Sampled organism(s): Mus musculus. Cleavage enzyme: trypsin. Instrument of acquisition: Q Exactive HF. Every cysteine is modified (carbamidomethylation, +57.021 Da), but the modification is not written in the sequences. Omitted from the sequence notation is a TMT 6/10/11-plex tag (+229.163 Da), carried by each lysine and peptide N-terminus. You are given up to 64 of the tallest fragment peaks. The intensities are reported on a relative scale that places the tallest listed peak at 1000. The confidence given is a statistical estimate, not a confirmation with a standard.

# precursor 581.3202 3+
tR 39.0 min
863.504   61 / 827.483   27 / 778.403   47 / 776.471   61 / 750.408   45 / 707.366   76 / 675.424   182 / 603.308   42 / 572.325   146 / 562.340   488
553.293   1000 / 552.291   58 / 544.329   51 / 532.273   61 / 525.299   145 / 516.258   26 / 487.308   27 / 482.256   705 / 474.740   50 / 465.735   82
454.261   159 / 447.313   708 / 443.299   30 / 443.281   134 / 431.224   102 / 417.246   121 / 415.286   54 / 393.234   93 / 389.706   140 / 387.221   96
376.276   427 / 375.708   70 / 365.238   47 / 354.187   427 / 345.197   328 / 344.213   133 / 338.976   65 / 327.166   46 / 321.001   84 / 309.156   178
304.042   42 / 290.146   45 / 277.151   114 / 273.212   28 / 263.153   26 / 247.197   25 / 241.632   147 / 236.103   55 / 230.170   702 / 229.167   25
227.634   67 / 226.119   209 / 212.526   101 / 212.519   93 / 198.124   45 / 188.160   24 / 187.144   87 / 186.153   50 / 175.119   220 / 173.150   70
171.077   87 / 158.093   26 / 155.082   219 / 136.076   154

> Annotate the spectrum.
155.082 -> internal PG; 226.119 -> internal APG; 230.170 -> cleaved tag; 241.632 -> b(2)++; 277.151 -> b(3)++; 327.166 -> internal PGAT; 345.197 -> b(1); 354.187 -> b(5)++; 376.276 -> y(1); 389.706 -> b(6)++; 431.224 -> b(7)-H2O++; 447.313 -> y(2); 454.261 -> a(2); 474.740 -> b(8)-H2O++; 482.256 -> b(2); 525.299 -> a(3); 544.329 -> y(3)-H2O; 553.293 -> b(3); 562.340 -> y(3); 675.424 -> y(4); 707.366 -> b(5); 750.408 -> a(6); 776.471 -> y(5); 778.403 -> b(6); 863.504 -> y(6)

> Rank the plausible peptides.
* DHAPGATSTLDAK [0.99]

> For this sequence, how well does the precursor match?
m/z (calc) = 581.3210; error = -1.4 ppm.

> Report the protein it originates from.
G protein-regulated inducer of neurite outgrowth 3 (Gprin3, Q8BWS5), residues 537 to 549.

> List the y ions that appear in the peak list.
y1, y2, y3, y4, y5 and y6.